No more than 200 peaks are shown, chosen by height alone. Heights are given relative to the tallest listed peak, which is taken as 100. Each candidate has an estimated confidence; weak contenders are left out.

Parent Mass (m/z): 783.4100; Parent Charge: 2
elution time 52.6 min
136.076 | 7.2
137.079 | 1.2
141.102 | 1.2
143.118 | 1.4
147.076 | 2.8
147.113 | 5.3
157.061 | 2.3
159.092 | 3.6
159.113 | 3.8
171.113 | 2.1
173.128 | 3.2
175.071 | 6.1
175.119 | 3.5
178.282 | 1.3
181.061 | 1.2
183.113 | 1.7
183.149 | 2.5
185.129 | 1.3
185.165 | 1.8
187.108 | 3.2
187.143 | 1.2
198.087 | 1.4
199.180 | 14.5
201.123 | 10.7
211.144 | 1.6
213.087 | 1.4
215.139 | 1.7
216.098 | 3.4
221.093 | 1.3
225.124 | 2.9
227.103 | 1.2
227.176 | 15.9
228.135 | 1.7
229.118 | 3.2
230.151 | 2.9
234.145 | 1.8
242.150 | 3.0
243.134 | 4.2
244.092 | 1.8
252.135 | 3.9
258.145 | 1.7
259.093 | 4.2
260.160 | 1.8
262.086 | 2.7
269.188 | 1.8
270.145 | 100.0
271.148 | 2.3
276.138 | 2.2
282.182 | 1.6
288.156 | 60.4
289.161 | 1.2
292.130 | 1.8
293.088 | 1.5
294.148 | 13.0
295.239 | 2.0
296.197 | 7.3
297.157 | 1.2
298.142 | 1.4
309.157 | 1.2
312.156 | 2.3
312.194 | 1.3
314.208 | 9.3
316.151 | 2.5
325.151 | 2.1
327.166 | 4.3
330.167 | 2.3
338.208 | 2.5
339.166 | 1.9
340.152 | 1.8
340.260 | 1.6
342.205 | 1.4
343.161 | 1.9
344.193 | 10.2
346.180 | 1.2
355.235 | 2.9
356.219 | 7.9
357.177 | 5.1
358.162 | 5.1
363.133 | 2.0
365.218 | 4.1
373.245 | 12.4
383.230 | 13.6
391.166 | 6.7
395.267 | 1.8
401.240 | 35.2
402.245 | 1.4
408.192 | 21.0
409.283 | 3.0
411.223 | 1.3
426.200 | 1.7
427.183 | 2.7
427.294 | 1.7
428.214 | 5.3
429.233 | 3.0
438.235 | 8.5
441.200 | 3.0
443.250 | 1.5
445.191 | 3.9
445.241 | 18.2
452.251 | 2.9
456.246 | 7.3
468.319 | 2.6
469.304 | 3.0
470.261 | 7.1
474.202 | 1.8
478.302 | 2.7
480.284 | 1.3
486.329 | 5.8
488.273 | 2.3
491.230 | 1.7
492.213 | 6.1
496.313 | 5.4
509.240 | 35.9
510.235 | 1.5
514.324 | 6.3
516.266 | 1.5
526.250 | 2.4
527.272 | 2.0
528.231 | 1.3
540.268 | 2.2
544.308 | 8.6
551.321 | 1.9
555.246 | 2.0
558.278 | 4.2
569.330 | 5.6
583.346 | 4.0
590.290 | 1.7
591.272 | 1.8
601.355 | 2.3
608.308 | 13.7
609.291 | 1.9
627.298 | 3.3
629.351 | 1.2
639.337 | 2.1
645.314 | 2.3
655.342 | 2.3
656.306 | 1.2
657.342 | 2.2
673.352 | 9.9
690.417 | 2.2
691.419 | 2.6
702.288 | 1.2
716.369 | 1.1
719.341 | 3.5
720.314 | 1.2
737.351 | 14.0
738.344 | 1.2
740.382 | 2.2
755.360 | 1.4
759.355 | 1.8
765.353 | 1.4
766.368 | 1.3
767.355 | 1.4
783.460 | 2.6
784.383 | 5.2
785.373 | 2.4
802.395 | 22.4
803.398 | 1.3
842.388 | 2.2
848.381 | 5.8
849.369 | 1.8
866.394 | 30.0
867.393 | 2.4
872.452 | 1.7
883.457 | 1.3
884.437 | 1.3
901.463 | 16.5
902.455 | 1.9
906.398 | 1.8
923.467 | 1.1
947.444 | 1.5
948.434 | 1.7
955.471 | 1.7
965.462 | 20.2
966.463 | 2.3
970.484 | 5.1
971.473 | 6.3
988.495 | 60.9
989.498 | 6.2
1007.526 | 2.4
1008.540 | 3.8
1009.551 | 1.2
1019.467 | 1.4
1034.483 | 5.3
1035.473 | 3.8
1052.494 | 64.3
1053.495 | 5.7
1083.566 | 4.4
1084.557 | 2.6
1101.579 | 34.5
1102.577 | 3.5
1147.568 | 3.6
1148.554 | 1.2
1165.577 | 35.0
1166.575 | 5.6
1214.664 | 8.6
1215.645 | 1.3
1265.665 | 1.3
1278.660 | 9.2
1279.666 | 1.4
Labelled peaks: y1 +K (147.11) | y2 +M(ox) (294.15) | y3 +N (408.19) | y4 +T (509.24) | y5 +V (608.31) | y6 +E (737.35) | y7 +E (866.39) | y8 +V (965.46) | y9 +S (1052.49) | y10 +L (1165.58) | y11 +L (1278.66) | b2 +SS (175.07) | b3 +L (288.16) | b4 +L (401.24) | b5 +L (514.32) | b6 +S (601.36) | y2-CH4SO (230.15) | y2-H2O (276.14) | y3-CH4SO (344.19) | y3-NH3 (391.17) | y4-CH4SO (445.24) | y4-H2O (491.23) | y4-NH3 (492.21) | y5-CH4SO (544.31) | y6-CH4SO (673.35) | y6-H2O (719.34) | y7-CH4SO (802.40) | y7-H2O (848.38) | y7-NH3 (849.37) | y8-CH4SO (901.46) | y8-H2O (947.44) | y8-NH3 (948.43) | y9-CH4SO (988.50) | y9-H2O (1034.48) | y9-NH3 (1035.47) | y10-CH4SO (1101.58) | y10-H2O (1147.57) | y10-NH3 (1148.55) | y11-CH4SO (1214.66) | b2-H2O (157.06) | b3-H2O (270.15) | b4-H2O (383.23) | b5-H2O (496.31) | b6-H2O (583.35) | a2 (147.08) | a3 (260.16) | a4 (373.25) | a5 (486.33) | int(SV-CO) (159.11) | int(SL-CO) (173.13) | int(SL-H2O) (183.11) | int(SV) (187.11) | int(TN-H2O) (198.09) | int(LL-CO) (199.18) | int(SL) (201.12) | int(TN) (216.10) | int(LL) (227.18) | int(VE) (229.12) | int(EE) (259.09) | int(NM(ox)) (262.09) | int(SLL-H2O) (296.20) | int(SVE-H2O) (298.14) | int(EVT-H2O) (312.16) | int(SLL) (314.21) | int(SVE) (316.15) | int(EVT) (330.17) | int(VEE-H2O) (340.15) | int(LLL) (340.26) | int(VEE) (358.16) | int(TNM(ox)) (363.13) | int(SLLL) (427.29) | int(LSVE) (429.23) | int(SVEE) (445.19) | b3-H2O 13C (271.15) | b3 13C (289.16) | b4 13C (402.25) | y7-CH4SO 13C (803.40) | y7 13C (867.39) | y8 13C (966.46) | y9-CH4SO 13C (989.50) | y9 13C (1053.50) | y10-CH4SO 13C (1102.58) | y10 13C (1166.58) | y11 13C (1279.67)
Proposed peptide: SSLLLSVEEVTNM(ox)K
Confidence: high
Competing matches: nothing close
Explained intensity: 76%
Order not fixed by the main ion series: none

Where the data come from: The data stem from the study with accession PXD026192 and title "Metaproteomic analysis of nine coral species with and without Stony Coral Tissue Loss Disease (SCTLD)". Recorded for this sample: organism: Meandrina meandrites; material: coral nubbin (tissue with skeleton). Enzyme used for proteolysis: trypsin. Source instrument: Orbitrap Fusion Lumos.